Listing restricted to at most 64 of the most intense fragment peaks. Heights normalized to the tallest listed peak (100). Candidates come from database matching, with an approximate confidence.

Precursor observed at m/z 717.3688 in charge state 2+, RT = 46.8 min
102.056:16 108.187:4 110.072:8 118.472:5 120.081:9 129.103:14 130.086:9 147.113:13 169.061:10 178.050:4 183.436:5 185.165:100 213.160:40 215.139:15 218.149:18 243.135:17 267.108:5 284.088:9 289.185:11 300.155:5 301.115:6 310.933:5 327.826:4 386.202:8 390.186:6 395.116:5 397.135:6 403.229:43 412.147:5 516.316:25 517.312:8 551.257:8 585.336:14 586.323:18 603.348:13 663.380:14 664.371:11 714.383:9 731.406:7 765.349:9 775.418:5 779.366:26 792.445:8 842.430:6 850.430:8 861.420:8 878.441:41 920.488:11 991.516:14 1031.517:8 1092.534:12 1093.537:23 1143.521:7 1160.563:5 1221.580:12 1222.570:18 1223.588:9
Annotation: immonium E = 102.056; immonium F = 120.081; y1-H2O = 129.103; y1-NH3 = 130.086; y1 = 147.113; a2 = 185.165; b2 = 213.160; int(LE-CO) = 215.139; y2 = 218.149; int(LE) = 243.135; y3 = 289.185; int(LEG) = 300.155; y4-NH3 = 386.202; y4 = 403.229; y5 = 516.316; y6 = 663.380; y8 = 920.488; b9 = 1031.517; y10 = 1092.534; y11 = 1221.580
Leading candidate: VLEGDEQFINAAK (firm, 99%)
Elemental formula: C63H100N16O22 | Bond coverage: 9 of 12 | Protein's organism: Rattus norvegicus | Termini: one end was not made by the enzyme | Stretches of unproven order: V1-L2, G4-D5, E6-Q7

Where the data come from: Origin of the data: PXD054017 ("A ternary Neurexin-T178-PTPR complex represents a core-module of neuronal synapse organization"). The study covers Mus musculus and Rattus norvegicus. Protease used: trypsin.